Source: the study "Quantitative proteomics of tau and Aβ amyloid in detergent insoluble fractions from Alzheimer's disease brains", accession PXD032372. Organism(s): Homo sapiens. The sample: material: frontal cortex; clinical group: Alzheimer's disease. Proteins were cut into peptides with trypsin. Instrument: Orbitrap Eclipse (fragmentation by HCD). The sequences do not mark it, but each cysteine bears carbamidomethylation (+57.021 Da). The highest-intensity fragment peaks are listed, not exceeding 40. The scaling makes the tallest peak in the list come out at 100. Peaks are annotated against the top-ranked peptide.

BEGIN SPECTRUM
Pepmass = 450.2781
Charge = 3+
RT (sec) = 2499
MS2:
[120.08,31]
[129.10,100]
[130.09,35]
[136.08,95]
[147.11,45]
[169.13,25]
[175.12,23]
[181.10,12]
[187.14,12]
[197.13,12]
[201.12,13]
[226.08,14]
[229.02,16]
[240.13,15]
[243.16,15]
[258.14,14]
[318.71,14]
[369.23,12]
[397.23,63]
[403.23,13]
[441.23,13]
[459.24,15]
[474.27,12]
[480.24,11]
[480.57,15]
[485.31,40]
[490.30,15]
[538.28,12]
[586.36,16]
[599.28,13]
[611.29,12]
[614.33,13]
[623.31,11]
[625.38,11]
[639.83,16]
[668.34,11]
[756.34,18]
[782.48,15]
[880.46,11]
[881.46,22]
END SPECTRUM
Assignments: y1 +K 147.11 | y5 485.31 | y5^2+ 243.16 | y6 +T 586.36 | y8 +PV 782.48 | y12^2+ 625.38 | b2 +VP 197.13 | y1-18 129.10 | y1-17 130.09 | y2-17 201.12 | a2 169.13
Putative peptide: VPLKEPVTPVAAK (confident, 99%)
Theoretical neutral mass: 1347.8126 Da
Precursor error: -0.1 ppm
Bond coverage: 6 of 12
Source protein: Teashirt homolog 3 (TSHZ3, Q63HK5)
Organism: Homo sapiens
Observed mass: 1347.812 Da
Residues the ladder does not order: L3-E5, P6-V7, P9-A12